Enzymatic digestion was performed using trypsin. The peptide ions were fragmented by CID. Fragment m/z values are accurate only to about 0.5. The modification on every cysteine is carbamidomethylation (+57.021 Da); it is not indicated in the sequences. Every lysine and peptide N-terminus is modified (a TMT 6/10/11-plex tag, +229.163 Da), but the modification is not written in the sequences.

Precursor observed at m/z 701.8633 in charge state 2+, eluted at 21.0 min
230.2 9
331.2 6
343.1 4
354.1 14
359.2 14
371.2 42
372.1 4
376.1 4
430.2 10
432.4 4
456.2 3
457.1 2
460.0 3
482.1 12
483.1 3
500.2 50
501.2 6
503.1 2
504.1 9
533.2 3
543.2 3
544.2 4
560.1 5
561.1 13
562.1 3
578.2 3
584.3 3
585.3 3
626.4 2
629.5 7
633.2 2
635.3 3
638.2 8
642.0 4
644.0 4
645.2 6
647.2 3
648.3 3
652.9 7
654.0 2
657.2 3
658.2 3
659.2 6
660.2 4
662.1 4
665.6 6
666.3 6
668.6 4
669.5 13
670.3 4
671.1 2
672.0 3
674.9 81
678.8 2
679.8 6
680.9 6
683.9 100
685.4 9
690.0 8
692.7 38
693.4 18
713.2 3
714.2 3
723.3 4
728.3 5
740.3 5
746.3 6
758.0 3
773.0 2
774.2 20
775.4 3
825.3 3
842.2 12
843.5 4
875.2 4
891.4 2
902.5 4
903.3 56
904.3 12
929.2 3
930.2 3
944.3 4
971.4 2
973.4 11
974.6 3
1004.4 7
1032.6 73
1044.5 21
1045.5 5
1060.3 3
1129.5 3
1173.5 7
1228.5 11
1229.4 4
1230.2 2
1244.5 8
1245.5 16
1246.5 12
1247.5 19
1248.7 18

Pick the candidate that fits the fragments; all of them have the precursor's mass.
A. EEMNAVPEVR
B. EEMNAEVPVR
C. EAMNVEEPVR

C, i.e. EAMNVEEPVR.

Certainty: 0.99
Peak identities: 331.2: a1, 354.1: y3-17, 359.2: b1, 371.2: y3, 372.1: y3+i, 430.2: b2, 482.1: y4-18, 500.2: y4, 501.2: y4+i, 533.2: a3, 543.2: b3-18, 561.1: b3, 562.1: b3+i, 647.2: a4, 657.2: b4-18, 692.7: p-18(2+), 728.3: y6, 746.3: a5, 774.2: b5, 775.4: b5+i, 825.3: y7-17, 842.2: y7, 903.3: b6, 904.3: b6+i, 973.4: y8, 1004.4: a7, 1032.6: b7, 1044.5: y9, 1045.5: y9+i, 1129.5: b8, 1228.5: b9, 1229.4: b9+i